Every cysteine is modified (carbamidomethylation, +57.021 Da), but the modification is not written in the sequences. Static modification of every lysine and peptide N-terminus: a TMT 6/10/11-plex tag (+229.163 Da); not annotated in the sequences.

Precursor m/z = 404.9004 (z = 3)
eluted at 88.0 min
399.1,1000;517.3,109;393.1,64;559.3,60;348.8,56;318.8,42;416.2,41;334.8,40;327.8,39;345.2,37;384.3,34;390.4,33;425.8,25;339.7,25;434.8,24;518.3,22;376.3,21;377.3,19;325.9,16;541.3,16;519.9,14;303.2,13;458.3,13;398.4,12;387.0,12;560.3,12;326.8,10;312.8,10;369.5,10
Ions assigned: y3 +LQR at 416.2 | y4 +T at 517.3 | y5^2+ +H at 327.8 | y7^2+ +LT at 434.8 | b1 +D at 345.2 | b3 +LT at 559.3 | b4^2+ +H at 348.8 | y4 M+1 at 518.3 | b3 M+1 at 560.3
Top hit: DLTHTLQR
Estimated probability: 0.99
Modified residues: only the fixed ones
Matched intensity: 22%
Bonds covered: 4 of 7
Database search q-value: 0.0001
From protein: Phosphatidylinositol-3-phosphatase SAC1 (Sacm1l, Q9ES21)
Location: 138-145
Neutral mass: 1211.679 Da
Cleavage: one end was not made by the enzyme

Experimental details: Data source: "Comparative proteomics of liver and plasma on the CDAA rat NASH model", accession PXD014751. Organism(s): Rattus norvegicus. Sample conditions: strain: Han Wistar (RjHan:WI); time: 12 weeks on diet; diet: CDAA and CSAA animals mixed in one TMT plex. Proteolysis was carried out with trypsin. Spectra were recorded on Orbitrap Fusion Lumos using CID fragmentation. Fragment m/z values are accurate only to about 0.5.